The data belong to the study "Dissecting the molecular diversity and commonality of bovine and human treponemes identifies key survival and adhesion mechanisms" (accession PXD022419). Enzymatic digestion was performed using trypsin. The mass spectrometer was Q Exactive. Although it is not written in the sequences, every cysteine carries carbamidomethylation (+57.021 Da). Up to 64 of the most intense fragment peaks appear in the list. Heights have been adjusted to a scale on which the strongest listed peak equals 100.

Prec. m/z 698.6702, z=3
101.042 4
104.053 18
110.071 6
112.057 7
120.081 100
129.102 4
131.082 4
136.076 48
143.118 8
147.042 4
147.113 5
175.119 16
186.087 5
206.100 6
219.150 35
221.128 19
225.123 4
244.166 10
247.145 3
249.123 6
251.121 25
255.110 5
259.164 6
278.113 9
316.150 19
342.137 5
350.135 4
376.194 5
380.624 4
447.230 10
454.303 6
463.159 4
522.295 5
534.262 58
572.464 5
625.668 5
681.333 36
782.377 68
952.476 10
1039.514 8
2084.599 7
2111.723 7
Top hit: MFSDLIYNASGITFSASNR
Estimated probability: 90%
Modifications: none
Theoretical neutral mass: 2092.9888 Da
Mass error: -0.0 ppm
Backbone bonds with an ion: 8 of 18
Precursor neutral mass: 2092.989 Da
Order not fixed by the main ion series: M1-A9, G11-I12, S17-N18
Peak labels: 120.081: immonium F; 782.377: y7; 534.262: y5; 136.076: immonium Y; 681.333: y6; 251.121: a2; 221.128: internal-TF-CO; 316.150: internal-SDL; 104.053: immonium M; 175.119: y1; 952.476: y9; 447.230: y4; 278.113: internal-YN; 1039.514: y10; 249.123: internal-TF; 186.087: internal-NA; 376.194: y3; 463.159: b4-H2O; 350.135: internal-FSD